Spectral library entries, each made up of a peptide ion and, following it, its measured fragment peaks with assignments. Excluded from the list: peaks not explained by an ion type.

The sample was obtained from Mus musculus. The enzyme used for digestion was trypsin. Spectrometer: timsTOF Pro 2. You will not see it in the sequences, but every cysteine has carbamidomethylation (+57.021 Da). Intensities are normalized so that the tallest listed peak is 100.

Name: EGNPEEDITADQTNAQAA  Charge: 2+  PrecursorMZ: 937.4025
301.110 17 b(3)
370.171 12 a(4)
398.167 19 b(4)
474.226 12 y(5)
527.211 17 b(5)
639.231 11 b(6)-NH3
656.254 38 b(6)
686.305 11 y(7)-NH3
753.264 13 b(7)-H2O
771.266 27 b(7)
866.352 17 b(8)-H2O
867.331 17 b(8)-NH3
884.366 100 b(8)
973.417 10 y(10)-NH3
985.415 62 b(9)
990.446 11 y(10)
1056.455 13 b(10)
1400.599 11 b(13)
1514.624 16 b(14)
Probability correct: 99%

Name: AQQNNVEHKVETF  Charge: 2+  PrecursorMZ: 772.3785
267.131 76 y(2)
328.160 66 b(3)
396.170 52 y(3)
485.207 29 internal-QQNN
556.241 30 b(5)
606.312 28 y(5)-NH3
623.340 69 y(5)
627.319 34 a(6)
639.315 85 b(11)++
655.312 48 b(6)
664.314 55 y(11)-NH3++
689.835 32 b(12)++
728.346 65 y(12)-NH3++
736.855 40 y(12)++
760.397 53 y(6)
763.366 88 prec-H2O++
763.859 100 prec-NH3++
871.427 35 y(7)-H2O
889.437 62 y(7)
971.492 27 y(8)-NH3
1049.518 33 b(9)
1148.580 70 b(10)
1216.589 97 y(10)
Probability correct: 99%